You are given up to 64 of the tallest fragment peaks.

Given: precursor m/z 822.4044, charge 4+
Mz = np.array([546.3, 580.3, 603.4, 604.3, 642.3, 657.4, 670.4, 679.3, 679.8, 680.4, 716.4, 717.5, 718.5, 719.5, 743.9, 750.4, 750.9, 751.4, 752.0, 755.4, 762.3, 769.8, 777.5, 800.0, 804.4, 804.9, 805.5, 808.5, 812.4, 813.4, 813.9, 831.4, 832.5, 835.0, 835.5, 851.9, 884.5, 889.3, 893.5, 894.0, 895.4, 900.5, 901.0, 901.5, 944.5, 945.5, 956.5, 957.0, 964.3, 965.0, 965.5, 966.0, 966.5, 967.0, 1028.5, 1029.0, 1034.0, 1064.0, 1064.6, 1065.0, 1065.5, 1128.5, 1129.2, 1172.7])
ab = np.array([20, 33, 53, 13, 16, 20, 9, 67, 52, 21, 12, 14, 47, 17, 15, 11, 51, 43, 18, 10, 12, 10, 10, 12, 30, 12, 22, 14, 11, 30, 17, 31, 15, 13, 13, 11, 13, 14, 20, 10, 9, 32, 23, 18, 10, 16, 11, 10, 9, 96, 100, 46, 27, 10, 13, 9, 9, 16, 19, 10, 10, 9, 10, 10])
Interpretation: [+304.2054]-LQAALDNEAGGRPAMEPGN[+0.9840]GSLDLGGDAAGR via the M+1 peak 0.50; alternatively [+304.2054]-LQAALDNEAGGR[+0.9840]PAMEPGN[+0.9840]GSLDLGGDAAGR 0.20; alternatively [+304.2054]-LQAALDN[+0.9840]EAGGRPAMEPGN[+0.9840]GSLDLGGDAAGR 0.10; alternatively [+304.2054]-LQ[+0.9840]AALDNEAGGRPAMEPGN[+0.9840]GSLDLGGDAAGR 0.05; alternatively none of these 0.15
Protein: Heterogeneous nuclear ribonucleoprotein U (Hnrnpu, Q6IMY8)
Residues: 38-68
Organism: Rattus norvegicus
Observed mass: 3285.588 Da (M+1 peak)
Identified fragments, taking the likeliest candidate:
- b16++, 965.0
- y15++, 679.3
- y7+, 603.4
- b12++, 750.9
- b15++, 900.5
- y9+, 831.4
- y19++, 893.5
- y6+ or b2+, 546.3
- y23++, 1064.0
- y9+ isotope, 832.5
- y16++, 743.9
- b14++, 835.0
- y7+ isotope, 604.3
- y22++, 1028.5
- y8+, 716.4
- y10+, 944.5
- y24++ or b20++, 1128.5

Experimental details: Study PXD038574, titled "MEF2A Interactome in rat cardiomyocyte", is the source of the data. Sample species: Rattus norvegicus. The sample: strain: Sprague Dawley; material: primary neonatal cardiomyocytes; treatment: anti-Flag immunoprecipitation; medium: DMEM/F12 with 10% fetal bovine serum; mixed conditions: 3 Flag-MEF2A transfected and 3 non-transfected control IPs. Digestion: trypsin. For these measurements the instrument was Orbitrap Fusion and fragmentation was done by CID. Fragment m/z values are accurate only to about 0.5.